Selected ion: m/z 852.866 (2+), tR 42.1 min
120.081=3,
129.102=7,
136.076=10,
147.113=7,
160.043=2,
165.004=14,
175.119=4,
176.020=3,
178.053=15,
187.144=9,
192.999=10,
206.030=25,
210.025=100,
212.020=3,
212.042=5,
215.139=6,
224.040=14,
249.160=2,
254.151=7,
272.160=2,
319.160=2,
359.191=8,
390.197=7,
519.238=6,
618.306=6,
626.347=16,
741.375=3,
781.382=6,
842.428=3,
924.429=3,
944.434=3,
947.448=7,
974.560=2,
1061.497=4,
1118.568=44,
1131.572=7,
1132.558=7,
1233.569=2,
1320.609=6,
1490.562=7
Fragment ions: y1 147.113, y3 319.160, y4 390.197, y5 519.238, y6 618.306, y7 781.382, y8 944.434, b2 215.139, b3 272.160, y1-H2O 129.102, b3-H2O 254.151, a2 187.144, Imm-Y 136.076
Match: LTGGDDSDYYVEAGDK
Confidence in the match: confident, 99%
Modified residues: none
Molecular formula: C72H105N17O31
Bonds covered: 9 of 15
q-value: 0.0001
Observed mass: 1703.717 Da

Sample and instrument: Conditions of this sample: organism: human gut metagenome; material: feces; clinical group: healthy; extract: protein fraction from sequential DNA/RNA/protein extraction, in-gel tryptic digest. Cleavage enzyme: trypsin. Acquisition instrument: Q Exactive HF.